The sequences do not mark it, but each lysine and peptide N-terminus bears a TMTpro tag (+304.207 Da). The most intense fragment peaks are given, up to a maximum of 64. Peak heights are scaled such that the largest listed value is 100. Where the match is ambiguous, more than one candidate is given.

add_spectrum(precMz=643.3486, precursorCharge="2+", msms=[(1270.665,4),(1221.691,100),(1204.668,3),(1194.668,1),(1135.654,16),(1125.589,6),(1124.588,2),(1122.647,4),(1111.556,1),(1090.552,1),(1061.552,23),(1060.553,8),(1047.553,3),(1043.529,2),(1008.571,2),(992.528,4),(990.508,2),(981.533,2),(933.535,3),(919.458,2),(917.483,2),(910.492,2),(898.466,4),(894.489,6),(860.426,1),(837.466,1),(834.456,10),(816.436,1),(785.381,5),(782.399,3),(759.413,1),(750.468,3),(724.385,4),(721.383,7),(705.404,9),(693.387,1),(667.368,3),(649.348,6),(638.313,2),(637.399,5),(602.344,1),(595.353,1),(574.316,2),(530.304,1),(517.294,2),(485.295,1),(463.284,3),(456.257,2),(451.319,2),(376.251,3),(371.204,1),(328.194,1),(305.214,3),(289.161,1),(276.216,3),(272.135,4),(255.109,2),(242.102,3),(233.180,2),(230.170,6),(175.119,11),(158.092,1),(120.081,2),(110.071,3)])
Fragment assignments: 175.119 = y1+ +R | 289.161 = y2+ +N | 705.404 = y6+ | 638.313 = b3+ +M[Oxidation]EG | 785.381 = b4+ +F | 898.466 = b5+ +I | 158.092 = y1-NH3+ | 272.135 = y2-NH3+ | 371.204 = y3-NH3+ | 816.436 = y7-H2O+ | 517.294 = b2-CH4SO+ | 574.316 = b3-CH4SO+ | 721.383 = b4-CH4SO+ | 933.535 = b6-CH4SO+ | 120.081 = imm(F) | 305.214 = tag ion
Leading candidate: M[Oxidation]EGFIVNR [near certain]
Modified residues: oxidation on M1; Precursor mass error: +0.4 ppm; Backbone bonds with an ion: 6 of 7; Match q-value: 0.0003; Protein: Prostaglandin reductase 1 (Ptgr1, Q91YR9); Precursor neutral mass: 1284.683 Da; Residues the ladder does not order: M1-E2

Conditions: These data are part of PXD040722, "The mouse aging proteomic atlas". The material is from Mus musculus. Experimental condition: strain: C57BL/6J; genotype: wild type; mixed in run: ages 6, 15, 24 and 30 months. The proteins underwent trypsin digestion. The data come from Orbitrap Fusion Lumos.